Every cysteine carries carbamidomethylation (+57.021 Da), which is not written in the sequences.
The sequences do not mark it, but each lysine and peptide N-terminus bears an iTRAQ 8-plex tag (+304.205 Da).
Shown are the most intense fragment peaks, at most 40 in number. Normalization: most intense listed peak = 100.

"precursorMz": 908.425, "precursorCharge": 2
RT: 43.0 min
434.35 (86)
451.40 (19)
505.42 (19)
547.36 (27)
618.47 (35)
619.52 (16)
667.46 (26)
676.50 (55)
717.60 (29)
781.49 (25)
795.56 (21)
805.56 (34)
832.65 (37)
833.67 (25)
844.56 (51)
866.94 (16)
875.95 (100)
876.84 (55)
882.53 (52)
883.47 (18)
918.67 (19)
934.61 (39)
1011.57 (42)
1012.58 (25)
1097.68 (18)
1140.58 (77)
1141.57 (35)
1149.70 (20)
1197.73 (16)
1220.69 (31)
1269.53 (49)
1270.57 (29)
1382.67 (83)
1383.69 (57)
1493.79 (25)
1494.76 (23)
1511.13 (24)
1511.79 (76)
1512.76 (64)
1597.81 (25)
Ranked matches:
1. ELEEETNAFNCR (prob. 99%)
Modified residues: only the fixed ones
Chemical formula: C68[13C]7H118N21[15N]O28S
Calculated monoisotopic mass: 1814.8412 Da
Share of listed intensity explained: 53%
Bond coverage: 8 of 11
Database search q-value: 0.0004
Protein: Septin-8 (Septin8, B0BNF1)
Neutral mass: 1814.835 Da
Order not shown by the fragments: F9-R12
Assignments:
434.35 (86) (b1)
451.40 (19) (n/a)
505.42 (19) (n/a)
547.36 (27) (b2)
618.47 (35) (n/a)
619.52 (16) (n/a)
667.46 (26) (y5)
676.50 (55) (b3)
717.60 (29) (n/a)
781.49 (25) (y6)
795.56 (21) (n/a)
805.56 (34) (b4)
832.65 (37) (n/a)
833.67 (25) (n/a)
844.56 (51) (n/a)
866.94 (16) (n/a)
875.95 (100) (n/a)
876.84 (55) (n/a)
882.53 (52) (y7)
883.47 (18) (y7 isotope)
918.67 (19) (n/a)
934.61 (39) (b5)
1011.57 (42) (y8)
1012.58 (25) (y8 isotope)
1097.68 (18) (n/a)
1140.58 (77) (y9)
1141.57 (35) (y9 isotope)
1149.70 (20) (b7)
1197.73 (16) (n/a)
1220.69 (31) (b8)
1269.53 (49) (y10)
1270.57 (29) (y10 isotope)
1382.67 (83) (y11)
1383.69 (57) (y11 isotope)
1493.79 (25) (n/a)
1494.76 (23) (n/a)
1511.13 (24) (n/a)
1511.79 (76) (n/a)
1512.76 (64) (n/a)
1597.81 (25) (n/a)

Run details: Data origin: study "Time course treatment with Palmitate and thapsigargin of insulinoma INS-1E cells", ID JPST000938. Species sampled: Rattus rattus. Sample conditions: material: INS-1E insulinoma cells; strain: INS-1E. Proteins were digested with trypsin. Fragmentation: CID; instrument: LTQ Orbitrap Velos. Fragment tolerance: 0.5 m/z.